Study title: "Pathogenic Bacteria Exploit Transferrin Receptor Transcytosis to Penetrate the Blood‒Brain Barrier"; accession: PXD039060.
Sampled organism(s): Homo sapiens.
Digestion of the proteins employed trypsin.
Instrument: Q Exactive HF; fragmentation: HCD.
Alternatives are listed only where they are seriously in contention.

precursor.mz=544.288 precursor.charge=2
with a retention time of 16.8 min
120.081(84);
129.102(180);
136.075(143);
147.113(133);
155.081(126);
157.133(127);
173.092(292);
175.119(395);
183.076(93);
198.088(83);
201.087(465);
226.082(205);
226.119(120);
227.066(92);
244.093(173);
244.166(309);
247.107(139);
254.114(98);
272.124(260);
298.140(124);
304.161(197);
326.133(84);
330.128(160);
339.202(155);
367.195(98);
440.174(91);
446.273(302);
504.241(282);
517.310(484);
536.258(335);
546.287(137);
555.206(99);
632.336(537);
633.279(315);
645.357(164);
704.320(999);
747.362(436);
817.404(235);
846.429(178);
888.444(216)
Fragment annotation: {"129.102": "y1-H2O", "147.113": "y1", "173.092": "a2", "183.076": "b2-H2O", "201.087": "b2", "330.128": "b3", "546.287": "y5", "645.357": "y6"}
Assignment: AEEIVAAQEK
Estimated probability: 99%
Modifications: none
Bonds covered: 5 of 9
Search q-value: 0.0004
Measured neutral mass: 1086.561 Da
Residues the ladder does not order: A1-E2, A6-E9